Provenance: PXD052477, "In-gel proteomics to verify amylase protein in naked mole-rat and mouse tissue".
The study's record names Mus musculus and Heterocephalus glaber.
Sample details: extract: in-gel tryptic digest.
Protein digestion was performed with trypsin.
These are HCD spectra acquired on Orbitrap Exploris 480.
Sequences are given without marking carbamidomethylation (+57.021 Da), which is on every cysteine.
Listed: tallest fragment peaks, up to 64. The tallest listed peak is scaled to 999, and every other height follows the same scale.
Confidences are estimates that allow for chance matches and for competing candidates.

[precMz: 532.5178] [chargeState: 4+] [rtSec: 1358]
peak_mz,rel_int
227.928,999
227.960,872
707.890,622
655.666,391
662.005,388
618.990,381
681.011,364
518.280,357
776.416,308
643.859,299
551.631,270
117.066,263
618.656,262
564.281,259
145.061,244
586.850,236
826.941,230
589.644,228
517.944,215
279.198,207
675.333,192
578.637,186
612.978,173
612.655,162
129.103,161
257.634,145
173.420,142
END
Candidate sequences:
1) SGESNTHQDIEEKDRLLR [high]
Monoisotopic mass: 2126.0352 Da | Precursor mass error: +3.2 ppm | Bonds covered: 8 of 17 | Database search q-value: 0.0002 | Observed mass: 2126.042 Da | Residues whose order the peaks leave open: S1-G2, D9-D14, R15-R18
Explained peaks:
117.066 → a2
145.061 → b2
279.198 → y4^2
517.944 → y12^3
518.280 → y12^3+i
551.631 → y13^3
589.644 → y14^3
618.656 → y15^3
618.990 → y15^3+i
643.859 → y10^2
707.890 → y11^2
776.416 → y12^2
826.941 → y13^2